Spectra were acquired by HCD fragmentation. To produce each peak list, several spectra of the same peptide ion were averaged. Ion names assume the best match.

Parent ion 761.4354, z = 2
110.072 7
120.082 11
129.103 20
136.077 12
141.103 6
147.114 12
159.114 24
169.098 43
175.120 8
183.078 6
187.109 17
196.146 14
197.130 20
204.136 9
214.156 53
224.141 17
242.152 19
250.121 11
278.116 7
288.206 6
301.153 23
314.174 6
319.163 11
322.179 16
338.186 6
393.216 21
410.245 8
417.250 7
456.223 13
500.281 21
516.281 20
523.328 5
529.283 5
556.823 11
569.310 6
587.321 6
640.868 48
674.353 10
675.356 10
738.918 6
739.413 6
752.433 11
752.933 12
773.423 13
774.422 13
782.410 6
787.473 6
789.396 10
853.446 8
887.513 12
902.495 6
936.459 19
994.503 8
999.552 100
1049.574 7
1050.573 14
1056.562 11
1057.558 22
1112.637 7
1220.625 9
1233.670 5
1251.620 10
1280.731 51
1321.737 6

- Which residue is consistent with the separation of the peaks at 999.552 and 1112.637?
  Here the gap is 113.085, a match for leucine or isoleucine (L/I) with its residue mass of 113.084.

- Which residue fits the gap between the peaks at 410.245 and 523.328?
  The two peaks differ by 113.083; this matches leucine or isoleucine (L/I), residue mass 113.084.

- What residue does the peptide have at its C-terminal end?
  K, lysine.

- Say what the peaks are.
  147.114 y(1)+ +K | 417.250 y(4)+ +AQA | 787.473 y(7)+ +ELK | 902.495 y(8)+ +D | 999.552 y(9)+ +P | 500.281 y(9)++ | 1112.637 y(10)+ +L | 556.823 y(10)++ | 1280.731 y(12)+ +PA | 640.868 y(12)++ | 242.152 b(2)+ +QL | 410.245 b(4)+ +PA | 523.328 b(5)+ +L | 129.103 y(1)-H2O+ | 224.141 b(2)-H2O+ | 322.179 b(3)-NH3+ | 393.216 b(4)-NH3+ | 214.156 a(2)+ | 752.433 precursor-H2O++ | 752.933 precursor-NH3++ | 141.103 internal PA-CO | 169.098 internal PA

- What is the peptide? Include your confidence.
  QLPALPDELKAQAK - confident, 99%